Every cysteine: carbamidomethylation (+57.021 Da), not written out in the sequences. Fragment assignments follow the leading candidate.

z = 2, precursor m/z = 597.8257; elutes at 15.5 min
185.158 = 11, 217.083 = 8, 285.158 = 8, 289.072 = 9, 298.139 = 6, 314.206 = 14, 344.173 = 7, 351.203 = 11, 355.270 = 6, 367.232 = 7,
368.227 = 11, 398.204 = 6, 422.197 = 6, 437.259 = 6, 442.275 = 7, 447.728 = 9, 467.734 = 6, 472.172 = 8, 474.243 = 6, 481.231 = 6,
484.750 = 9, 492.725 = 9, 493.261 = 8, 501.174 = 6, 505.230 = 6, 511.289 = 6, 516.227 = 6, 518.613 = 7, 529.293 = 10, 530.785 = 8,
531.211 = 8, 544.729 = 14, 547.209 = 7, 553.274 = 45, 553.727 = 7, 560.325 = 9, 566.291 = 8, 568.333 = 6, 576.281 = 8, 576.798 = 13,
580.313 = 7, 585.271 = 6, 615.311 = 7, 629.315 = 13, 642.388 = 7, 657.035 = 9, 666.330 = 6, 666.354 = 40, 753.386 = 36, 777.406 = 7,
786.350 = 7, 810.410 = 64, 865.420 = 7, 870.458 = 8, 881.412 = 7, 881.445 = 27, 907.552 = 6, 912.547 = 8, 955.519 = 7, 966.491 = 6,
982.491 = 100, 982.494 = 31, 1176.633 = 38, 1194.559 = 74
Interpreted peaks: 553.274 y5, 666.354 y6 +L, 753.386 y7 +S, 810.410 y8 +G, 881.445 y9 +A, 982.494 y10 +T, 314.206 b3 +IVT, 529.293 b6 +AGS, 642.388 b7 +L, 367.232 b4-H2O, 511.289 b6-H2O
Proposed sequence: IVTAGSLSGFSR (firm)
Bond coverage: 6 of 11 | Protein: TonB C-terminal domain-containing protein (Amuc_0285, B2UMS1) | Residues: 175-186 | Stretches of unproven order: I1-V2, S8-R12

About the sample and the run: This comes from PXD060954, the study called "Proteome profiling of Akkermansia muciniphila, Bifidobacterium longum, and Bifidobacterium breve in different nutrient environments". Material from Akkermansia muciniphila ATCC BAA-835 was analysed. Peptides were produced with trypsin as the protease. Instrument = timsTOF Pro.